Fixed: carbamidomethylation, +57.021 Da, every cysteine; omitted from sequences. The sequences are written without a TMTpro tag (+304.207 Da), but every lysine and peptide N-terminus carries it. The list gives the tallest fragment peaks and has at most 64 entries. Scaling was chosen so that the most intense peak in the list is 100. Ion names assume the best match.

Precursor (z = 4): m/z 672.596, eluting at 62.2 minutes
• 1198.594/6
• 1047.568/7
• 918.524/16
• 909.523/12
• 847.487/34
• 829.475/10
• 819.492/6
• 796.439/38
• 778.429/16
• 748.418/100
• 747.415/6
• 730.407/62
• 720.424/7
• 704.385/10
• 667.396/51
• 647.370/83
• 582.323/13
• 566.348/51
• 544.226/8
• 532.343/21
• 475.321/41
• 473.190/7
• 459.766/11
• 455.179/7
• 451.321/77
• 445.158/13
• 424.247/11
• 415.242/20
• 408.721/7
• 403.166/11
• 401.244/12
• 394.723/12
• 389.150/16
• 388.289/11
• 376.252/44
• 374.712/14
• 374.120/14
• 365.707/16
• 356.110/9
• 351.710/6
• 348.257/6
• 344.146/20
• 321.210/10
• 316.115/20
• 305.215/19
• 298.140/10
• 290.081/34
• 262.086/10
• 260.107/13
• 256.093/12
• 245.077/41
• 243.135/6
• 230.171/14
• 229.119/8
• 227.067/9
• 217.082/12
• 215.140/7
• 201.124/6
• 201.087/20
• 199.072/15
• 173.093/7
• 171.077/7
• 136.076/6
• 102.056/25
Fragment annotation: 748.418 [b5]; 647.370 [b4]; 451.321 [y1]; 730.407 [b5-H2O]; 566.348 [y2]; 667.396 [y3]; 376.252 [b1]; 475.321 [b2]; 245.077 [ED internal]; 796.439 [y4]; 847.487 [b6]; 290.081 [CE internal]; 102.056 [imm E]; 532.343 [b3]; 316.115 [AED internal]; 201.087 [AE internal]; 344.146 [DEV internal]; 305.215 [tag ion]; 918.524 [b7]; 778.429 [y4-H2O]; 389.150 [VCE internal]; 199.072 [DT-H2O internal]; 374.120 [EDE internal]; 445.158 [AEDE internal]; 260.107 [VC internal]; 217.082 [DT internal]; 909.523 [y5]; 403.166 [CEI internal]; 262.086 [CE-CO internal]; 829.475 [b6-H2O]; 227.067 [ED-H2O internal]; 356.110 [EDE-H2O internal]; 229.119 [EV internal]; 1047.568 [b8]; 173.093 [AE-CO internal]; 215.140 [EI-CO internal]; 720.424 [a5]; 473.190 [EDEV internal]; 348.257 [a1]; 243.135 [EI internal]; 1198.594 [y7]; 201.124 [TV internal]; 819.492 [a6]
Plausible peptides:
- AVGDTVAEDEVVCEIETDK	near certain
Formula: C101[13C]14H189N23[15N]4O43S | Explained intensity: 82% | Backbone bonds with an ion: 14 of 18 | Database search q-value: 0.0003 | Protein match: Dihydrolipoyllysine-residue succinyltransferase component of 2-oxoglutarate dehydrogenase complex, mitochondrial (DLST, P36957) | Location: 92-110 | Species: Homo sapiens | Precursor neutral mass: 2686.355 Da

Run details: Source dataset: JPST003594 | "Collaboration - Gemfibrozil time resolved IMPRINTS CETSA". The sample comes from Homo sapiens. The sample: strain: PC3; fraction: 18. The protein sample was treated with trypsin for digestion. Mass spectrometer Q Exactive, fragmentation HCD.